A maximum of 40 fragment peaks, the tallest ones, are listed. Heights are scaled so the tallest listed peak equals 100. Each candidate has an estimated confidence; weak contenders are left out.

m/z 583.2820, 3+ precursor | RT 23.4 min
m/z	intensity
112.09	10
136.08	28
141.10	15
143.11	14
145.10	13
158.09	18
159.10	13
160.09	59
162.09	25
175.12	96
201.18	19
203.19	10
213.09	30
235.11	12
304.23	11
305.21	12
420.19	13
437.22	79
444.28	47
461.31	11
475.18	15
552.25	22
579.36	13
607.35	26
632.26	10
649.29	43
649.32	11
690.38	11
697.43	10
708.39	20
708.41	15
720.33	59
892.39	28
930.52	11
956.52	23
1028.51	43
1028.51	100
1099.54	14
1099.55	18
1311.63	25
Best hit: (+304.21)-RYTMGDAPDFDR - 99%
Molecular formula: C68[13C]7H114N21[15N]O24S
Theoretical neutral mass: 1746.8302 Da
Matched intensity: 62%
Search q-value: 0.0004
Neutral mass: 1746.824 Da
Ion assignments:
112.09	10	imm. R-NH3
136.08	28	imm. Y
141.10	15	unknown
143.11	14	unknown
145.10	13	unknown
158.09	18	y1-NH3
159.10	13	unknown
160.09	59	unknown
162.09	25	unknown
175.12	96	y1
201.18	19	unknown
203.19	10	unknown
213.09	30	internal PD
235.11	12	unknown
304.23	11	unknown
305.21	12	cleaved tag
420.19	13	y3-NH3
437.22	79	y3
444.28	47	unknown
461.31	11	b1
475.18	15	internal PDFD
552.25	22	y4
579.36	13	unknown
607.35	26	b2-NH3
632.26	10	y5-NH3
649.29	43	y5
649.32	11	unknown
690.38	11	unknown
697.43	10	a3
708.39	20	unknown
708.41	15	unknown
720.33	59	y6
892.39	28	y8
930.52	11	unknown
956.52	23	unknown
1028.51	43	unknown
1028.51	100	b6
1099.54	14	unknown
1099.55	18	b7
1311.63	25	b9

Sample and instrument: Sample origin: Mus musculus. Sample conditions: material: cultured fibroblast cells; time: 24 h treatment; medium: DMEM with 10% fetal bovine serum; mixed in run: normal NIH-3T3 and Ras-transformed NIH-3T3 cells treated with vehicle (DMSO), geldanamycin, PU-H71 or pochoxime A. The protease used was trypsin. The mass spectrometer was TripleTOF 5600.